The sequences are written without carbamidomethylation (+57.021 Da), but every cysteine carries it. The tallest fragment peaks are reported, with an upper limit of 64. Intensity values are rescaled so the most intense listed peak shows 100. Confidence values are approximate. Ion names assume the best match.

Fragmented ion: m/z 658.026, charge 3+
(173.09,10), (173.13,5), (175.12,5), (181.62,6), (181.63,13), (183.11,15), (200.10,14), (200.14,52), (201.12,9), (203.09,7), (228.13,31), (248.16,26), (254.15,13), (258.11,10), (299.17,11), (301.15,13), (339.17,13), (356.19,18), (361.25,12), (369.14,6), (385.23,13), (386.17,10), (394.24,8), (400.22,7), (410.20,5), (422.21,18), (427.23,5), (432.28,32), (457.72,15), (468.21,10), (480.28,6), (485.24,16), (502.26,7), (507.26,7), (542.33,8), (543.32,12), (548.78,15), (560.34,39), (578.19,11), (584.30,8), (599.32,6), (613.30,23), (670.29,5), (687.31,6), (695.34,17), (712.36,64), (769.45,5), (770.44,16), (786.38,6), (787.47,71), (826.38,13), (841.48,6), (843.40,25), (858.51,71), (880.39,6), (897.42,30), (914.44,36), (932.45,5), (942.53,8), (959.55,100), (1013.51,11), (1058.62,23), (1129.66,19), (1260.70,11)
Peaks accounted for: y2 +TK 248.16; y3 +L 361.25; y4 +A 432.28; y5 +Q 560.34; y7 +QV 787.47; y7 2+ 394.24; y8 +A 858.51; y9 +T 959.55; y9 2+ 480.28; y10 +V 1058.62; y11 +A 1129.66; y12 +M 1260.70; b2 +NL 228.13; b3 +Q 356.19; b4 +E 485.24; b5 +Q 613.30; b6 +V 712.36; b7 +M 843.40; b8 +A 914.44; b9 +V 1013.51; y5-H2O 542.33; y5-NH3 543.32; y7-H2O 769.45; y7-NH3 770.44; y7-H2O 2+ 385.23; y8-NH3 841.48; y9-NH3 942.53; b3-NH3 339.17; b4-NH3 468.21; b6-NH3 695.34; b7-NH3 826.38; b8-NH3 897.42; a2 200.14; int TA 173.09; int VT-CO 173.13; int VT-H2O 183.11; int AQ 200.10; int VT 201.12; int MA 203.09; int QE 258.11; int AQV 299.17; int TAQ 301.15; int QEQ 386.17; int VTAQ 400.22; int AQVQ 427.23
Proposed sequence: NLQEQVMAVTAQVQALTK
P(correct): 99%
Modifications: none
Explained intensity: 85%
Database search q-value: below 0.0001
Protein: Neuroguidin (Ngdn, G3HDG3)
Measured neutral mass: 1971.056 Da
Order not fixed by the main ion series: N1-L2, Q12-V13, T17-K18

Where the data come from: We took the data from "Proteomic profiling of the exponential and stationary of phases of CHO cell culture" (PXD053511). The sample is from Cricetulus griseus. Sample details: strain: CHO-K1GS (non-antibody producing); material: cell pellet; medium: CD FortiCHO with 4 mM L-glutamine; treatment: cycloheximide before harvest; dose: 100 µg/ml for 5 min; time: 96 h (exponential phase). The proteins underwent trypsin digestion. Instrument used: Orbitrap Eclipse. Fragmentation used: HCD.